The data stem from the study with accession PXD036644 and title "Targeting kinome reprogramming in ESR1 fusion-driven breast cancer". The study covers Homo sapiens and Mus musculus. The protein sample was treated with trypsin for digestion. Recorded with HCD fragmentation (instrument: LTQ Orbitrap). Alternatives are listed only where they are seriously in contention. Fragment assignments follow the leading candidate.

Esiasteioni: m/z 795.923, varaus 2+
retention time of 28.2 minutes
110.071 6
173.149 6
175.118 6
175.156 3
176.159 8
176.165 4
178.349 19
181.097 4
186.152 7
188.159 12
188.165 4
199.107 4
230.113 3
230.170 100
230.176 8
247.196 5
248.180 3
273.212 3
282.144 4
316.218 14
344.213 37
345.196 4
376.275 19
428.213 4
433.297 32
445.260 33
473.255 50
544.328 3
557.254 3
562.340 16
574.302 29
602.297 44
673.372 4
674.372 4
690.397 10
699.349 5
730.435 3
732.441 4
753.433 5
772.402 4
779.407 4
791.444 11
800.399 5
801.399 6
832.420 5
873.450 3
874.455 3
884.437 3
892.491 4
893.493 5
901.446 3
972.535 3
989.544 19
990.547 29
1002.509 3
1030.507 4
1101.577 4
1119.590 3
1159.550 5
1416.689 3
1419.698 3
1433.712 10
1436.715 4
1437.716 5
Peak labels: 376.275: y1 +K[+229.1629], 433.297: y2 +G, 562.340: y3 +E, 690.397: y4 +Q, 791.444: y5 +T, 892.491: y6 +T, 989.544: y7 +P, 344.213: b1 +[+229.1629]-N, 473.255: b2 +E, 602.297: b3 +E, 699.349: b4 +P, 800.399: b5 +T, 901.446: b6 +T, 544.328: y3-H2O, 673.372: y4-NH3, 316.218: a1, 445.260: a2, 574.302: a3, 772.402: a5, 873.450: a6, 181.097: int. PT-H2O, 199.107: int. PT, 230.113: int. TQ, 428.213: int. PTTQ, 557.254: int. PTTQE, 230.170: tag ion, 893.493: y6 13C
Possible identities:
  [+229.1629]-NEEPTTQEGK[+229.1629] [99%]
PTMs: a TMT 6/10/11-plex tag on the N-terminus and a TMT 6/10/11-plex tag on K10 | Formula: C61[13C]8H113N15[15N]2O25 | Calculated mass: 1589.8303 Da | Protein: Cytospin-B (SPECC1, Q5M775) | Protein positions: 453-462 | Precursor neutral mass: 1589.831 Da | Order not fixed by the main ion series: none